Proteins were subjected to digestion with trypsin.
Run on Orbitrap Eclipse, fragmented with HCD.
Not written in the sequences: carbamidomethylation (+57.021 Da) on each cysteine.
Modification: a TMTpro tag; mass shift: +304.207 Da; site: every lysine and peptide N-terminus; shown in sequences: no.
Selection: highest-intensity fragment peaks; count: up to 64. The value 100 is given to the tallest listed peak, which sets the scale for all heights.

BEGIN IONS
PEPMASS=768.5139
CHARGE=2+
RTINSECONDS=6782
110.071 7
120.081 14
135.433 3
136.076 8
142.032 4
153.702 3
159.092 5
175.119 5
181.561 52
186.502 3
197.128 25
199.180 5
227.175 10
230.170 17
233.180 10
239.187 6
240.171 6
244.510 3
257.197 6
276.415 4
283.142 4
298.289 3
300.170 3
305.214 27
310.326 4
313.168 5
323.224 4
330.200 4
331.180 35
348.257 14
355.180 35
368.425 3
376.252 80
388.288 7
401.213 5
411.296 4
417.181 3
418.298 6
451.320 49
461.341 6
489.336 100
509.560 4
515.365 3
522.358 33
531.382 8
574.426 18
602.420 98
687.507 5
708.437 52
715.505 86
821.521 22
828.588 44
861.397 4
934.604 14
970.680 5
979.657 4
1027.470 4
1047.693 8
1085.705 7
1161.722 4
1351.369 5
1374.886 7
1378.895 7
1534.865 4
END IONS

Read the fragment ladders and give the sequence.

With m/z 768.5139 and charge 2+, the precursor has a neutral mass of 1535.013 Da.

Beginning at water plus a proton (19.018), read the y ions from the C-terminus:
y1 451.320: +432.302 = K(+304.21)
y2 522.358: +71.038 = A
y3 708.437: +186.079 = W
y4 821.521: +113.084 = L/I
y5 934.604: +113.083 = L/I
y6 1047.693: +113.089 = L/I
Going from the last y ion to the whole peptide (MH+): 488.33 = maybe A + L/I, after taking off the terminal +304.21; order not shown

b series, read from the N-terminus, starting from a proton (1.007):
b1 376.252: +375.245 = A with the terminal +304.21
b2 489.336: +113.084 = L/I
b3 602.420: +113.084 = L/I
b4 715.505: +113.085 = L/I
b5 828.588: +113.083 = L/I
b7 1085.705: +257.117 = maybe A + W, or E + Q; order not shown
(MH+ - H2O) less the final b ion: 432.30 = K(+304.21)

Peptide matched to the spectrum: ALIIIWAK, computed mass 1535.010 Da. The steps do not tell L from I, so the letters chosen there are not shown by the ladders.

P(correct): 0.99
Matched peaks: y1 451.320, y2 522.358, y3 708.437, y4 821.521, y5 934.604, y6 1047.693, b1 376.252, b2 489.336, b3 602.420, b4 715.505, b5 828.588, b7 1085.705, a1 348.257, a2 461.341, a3 574.426, a4 687.507, int. LI-CO 199.180, int. LI 227.175, int. IW 300.170, Imm-W 159.092, intact tag 305.214